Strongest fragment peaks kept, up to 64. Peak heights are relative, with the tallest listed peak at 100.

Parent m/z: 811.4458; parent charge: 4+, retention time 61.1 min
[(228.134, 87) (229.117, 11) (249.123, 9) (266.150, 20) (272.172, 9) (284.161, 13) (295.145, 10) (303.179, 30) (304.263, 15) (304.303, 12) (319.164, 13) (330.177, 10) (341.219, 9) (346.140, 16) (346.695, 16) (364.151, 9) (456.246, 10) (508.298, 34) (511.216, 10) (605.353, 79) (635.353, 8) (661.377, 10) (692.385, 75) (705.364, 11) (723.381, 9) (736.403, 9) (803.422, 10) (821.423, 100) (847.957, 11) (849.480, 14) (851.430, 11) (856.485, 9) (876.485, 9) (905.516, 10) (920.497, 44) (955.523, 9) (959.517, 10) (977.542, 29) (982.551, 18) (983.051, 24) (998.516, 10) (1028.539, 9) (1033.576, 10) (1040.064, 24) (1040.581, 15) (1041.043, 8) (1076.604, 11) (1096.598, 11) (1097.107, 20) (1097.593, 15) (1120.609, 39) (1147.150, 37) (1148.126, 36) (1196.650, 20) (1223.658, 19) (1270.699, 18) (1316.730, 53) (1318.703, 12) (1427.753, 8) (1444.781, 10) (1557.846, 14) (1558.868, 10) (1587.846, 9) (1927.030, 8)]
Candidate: INIDTFFVTLDGIVHLQPVSLVESPPVHR (confidence 0.99)
PTMs: none | Error: +1.3 ppm | Cleavages seen: 19 of 28 | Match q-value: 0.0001 | Source protein: RNA helicase-1 (TGGT1_210370, S7UNR8) | Residues: 364-392 | Organism: Toxoplasma gondii | Order taken from the database: I1-N2, T5-F7, G12-V14, P18-V19, P26-R29
Peak annotations:
[(228.134, 87)(b2+) (229.117, 11)(int ID) (249.123, 9)(int TF) (266.150, 20)(int PVS-H2O) (272.172, 9)(unassigned) (284.161, 13)(int PVS) (295.145, 10)(int FF) (303.179, 30)(y5++) (304.263, 15)(unassigned) (304.303, 12)(unassigned) (319.164, 13)(unassigned) (330.177, 10)(unassigned) (341.219, 9)(b3+) (346.140, 16)(int DTF-H2O) (346.695, 16)(y6++) (364.151, 9)(int DTF) (456.246, 10)(b4+) (508.298, 34)(y4+) (511.216, 10)(int DTFF) (605.353, 79)(y5+) (635.353, 8)(unassigned) (661.377, 10)(unassigned) (692.385, 75)(y6+) (705.364, 11)(unassigned) (723.381, 9)(unassigned) (736.403, 9)(unassigned) (803.422, 10)(y7-H2O+) (821.423, 100)(y7+) (847.957, 11)(y15++) (849.480, 14)(unassigned) (851.430, 11)(b7+) (856.485, 9)(unassigned) (876.485, 9)(unassigned) (905.516, 10)(unassigned) (920.497, 44)(y8+) (955.523, 9)(b17-NH3++) (959.517, 10)(unassigned) (977.542, 29)(unassigned) (982.551, 18)(y18++) (983.051, 24)(y18++ isotope) (998.516, 10)(unassigned) (1028.539, 9)(unassigned) (1033.576, 10)(y9+) (1040.064, 24)(y19++) (1040.581, 15)(unassigned) (1041.043, 8)(unassigned) (1076.604, 11)(unassigned) (1096.598, 11)(y20++) (1097.107, 20)(y20++ isotope) (1097.593, 15)(unassigned) (1120.609, 39)(y10+) (1147.150, 37)(y21++) (1148.126, 36)(unassigned) (1196.650, 20)(y22++) (1223.658, 19)(unassigned) (1270.699, 18)(unassigned) (1316.730, 53)(y12+) (1318.703, 12)(unassigned) (1427.753, 8)(y13-NH3+) (1444.781, 10)(y13+) (1557.846, 14)(y14+) (1558.868, 10)(unassigned) (1587.846, 9)(unassigned) (1927.030, 8)(b17+)]

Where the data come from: The sample material stems from Toxoplasma gondii GT1. Conditions of this sample: material: tachyzoites. Protease used: trypsin. Instrument | Q Exactive.